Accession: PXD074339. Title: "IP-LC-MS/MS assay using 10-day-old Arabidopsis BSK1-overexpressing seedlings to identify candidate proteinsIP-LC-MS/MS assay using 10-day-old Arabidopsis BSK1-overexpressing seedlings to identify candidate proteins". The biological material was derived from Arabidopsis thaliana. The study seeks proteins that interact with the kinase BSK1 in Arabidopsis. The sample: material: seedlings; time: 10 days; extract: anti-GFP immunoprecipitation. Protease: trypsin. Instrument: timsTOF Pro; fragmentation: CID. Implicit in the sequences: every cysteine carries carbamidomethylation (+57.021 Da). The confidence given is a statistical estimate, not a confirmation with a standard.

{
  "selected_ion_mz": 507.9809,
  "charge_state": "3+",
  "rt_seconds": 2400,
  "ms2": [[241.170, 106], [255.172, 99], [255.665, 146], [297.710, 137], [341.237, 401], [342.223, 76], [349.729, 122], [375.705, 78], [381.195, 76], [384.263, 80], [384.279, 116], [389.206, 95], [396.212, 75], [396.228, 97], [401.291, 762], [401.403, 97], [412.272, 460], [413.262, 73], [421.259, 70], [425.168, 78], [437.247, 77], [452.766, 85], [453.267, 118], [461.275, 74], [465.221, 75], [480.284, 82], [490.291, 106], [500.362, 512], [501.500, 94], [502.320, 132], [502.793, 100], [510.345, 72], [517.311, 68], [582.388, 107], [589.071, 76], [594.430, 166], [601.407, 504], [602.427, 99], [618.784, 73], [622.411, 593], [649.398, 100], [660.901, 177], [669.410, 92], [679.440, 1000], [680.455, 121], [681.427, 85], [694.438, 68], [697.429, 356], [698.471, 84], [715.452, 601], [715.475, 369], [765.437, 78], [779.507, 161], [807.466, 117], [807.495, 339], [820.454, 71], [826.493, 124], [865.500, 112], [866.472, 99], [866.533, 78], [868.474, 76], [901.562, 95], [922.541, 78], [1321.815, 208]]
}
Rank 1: ALRAPLGQNTVLLR, 99%
Mods: none | Theoretical neutral mass: 1520.9151 Da | Cleavages seen: 9 of 13 | Specificity: one end was not made by the enzyme | Order taken from the database: A1-L2, P5-L6, L12-R14
Annotation:
- b7, 679.440
- y3, 401.291
- y6, 715.452
- b6, 622.411
- y4, 500.362
- y5, 601.407
- b4, 412.272
- b3, 341.237
- b8, 807.495
- y12-NH3 2+, 660.901
- y7-NH3, 826.493
- a4, 384.279
- b10-H2O 2+, 502.793
- int PLGQ, 396.228
- y12 2+, 669.410
- b9-NH3 2+, 452.766
- y3-NH3, 384.263
- b9 2+, 461.275
- y7-H2O 2+, 413.262